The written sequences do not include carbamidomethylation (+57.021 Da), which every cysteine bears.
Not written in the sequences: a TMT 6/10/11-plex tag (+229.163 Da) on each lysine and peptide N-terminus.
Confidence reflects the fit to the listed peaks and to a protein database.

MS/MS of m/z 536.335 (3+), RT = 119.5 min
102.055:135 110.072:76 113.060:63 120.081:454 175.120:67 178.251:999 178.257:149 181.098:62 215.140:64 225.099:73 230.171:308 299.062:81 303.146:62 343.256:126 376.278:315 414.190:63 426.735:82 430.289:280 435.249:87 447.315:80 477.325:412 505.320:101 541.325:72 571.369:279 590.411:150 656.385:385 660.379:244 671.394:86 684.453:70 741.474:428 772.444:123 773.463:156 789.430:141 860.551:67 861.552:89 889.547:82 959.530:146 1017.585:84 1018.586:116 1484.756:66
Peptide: LLDLGFEITK
Reliability: low, 50%
Also possible: LLDLGFELTK (low, 50%)
The I/L forms fit the peaks equally well.
Measured neutral mass: 1605.983 Da
Identified fragments under the best match:
m/z 102.055: Imm-E
m/z 120.081: Imm-F
m/z 230.171: whole tag
m/z 343.256: b(1)
m/z 376.278: y(1)
m/z 477.325: y(2)
m/z 571.369: b(3)
m/z 590.411: y(3)
m/z 684.453: b(4)
m/z 741.474: b(5)
m/z 1017.585: b(7)

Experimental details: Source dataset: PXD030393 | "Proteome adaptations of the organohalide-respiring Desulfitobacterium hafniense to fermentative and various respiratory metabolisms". The sample comes from Desulfitobacterium hafniense DCB-2. The sample: strain: DCB-2; material: cells; extract: OFF-Gel peptide fraction; fraction: 02. Peptides were generated by digestion with trypsin. These are HCD spectra acquired on Orbitrap Fusion Lumos.